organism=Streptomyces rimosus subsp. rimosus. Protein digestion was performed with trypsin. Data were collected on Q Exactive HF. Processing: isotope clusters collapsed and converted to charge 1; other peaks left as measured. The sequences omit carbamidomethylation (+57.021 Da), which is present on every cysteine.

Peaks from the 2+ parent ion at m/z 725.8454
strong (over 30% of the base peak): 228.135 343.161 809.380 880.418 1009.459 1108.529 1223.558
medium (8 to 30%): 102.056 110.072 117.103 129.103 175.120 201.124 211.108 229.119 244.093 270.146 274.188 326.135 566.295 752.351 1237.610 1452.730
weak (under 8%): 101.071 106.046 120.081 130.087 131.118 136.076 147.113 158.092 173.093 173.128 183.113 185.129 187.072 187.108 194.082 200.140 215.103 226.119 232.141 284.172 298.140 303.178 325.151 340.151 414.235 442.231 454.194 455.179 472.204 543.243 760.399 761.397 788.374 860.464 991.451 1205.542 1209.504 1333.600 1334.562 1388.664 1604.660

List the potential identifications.
VQDVEAGGEYEVR
Reliability: 99%

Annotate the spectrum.
* 101.071 = immonium Q
* 102.056 = immonium E
* 136.076 = immonium Y
* 158.092 = y1-NH3
* 175.120 = y1
* 187.072 = internal GE
* 187.108 = internal DV-CO
* 200.140 = a2
* 201.124 = internal VE-CO
* 211.108 = b2-NH3
* 215.103 = internal DV
* 228.135 = b2
* 229.119 = internal VE
* 244.093 = internal QD
* 274.188 = y2
* 325.151 = b3-H2O
* 326.135 = b3-NH3
* 343.161 = b3
* 414.235 = a4
* 442.231 = b4
* 472.204 = internal QDVE
* 566.295 = y4
* 809.380 = y7
* 880.418 = y8
* 991.451 = y9-H2O
* 1009.459 = y9
* 1108.529 = y10
* 1205.542 = y11-H2O
* 1223.558 = y11
* 1333.600 = y12-H2O

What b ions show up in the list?
b2, b3 and b4.

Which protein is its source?
Glycerol-3-phosphate dehydrogenase (glpD1, A0ABY3Z5Z3), residues 216 to 228.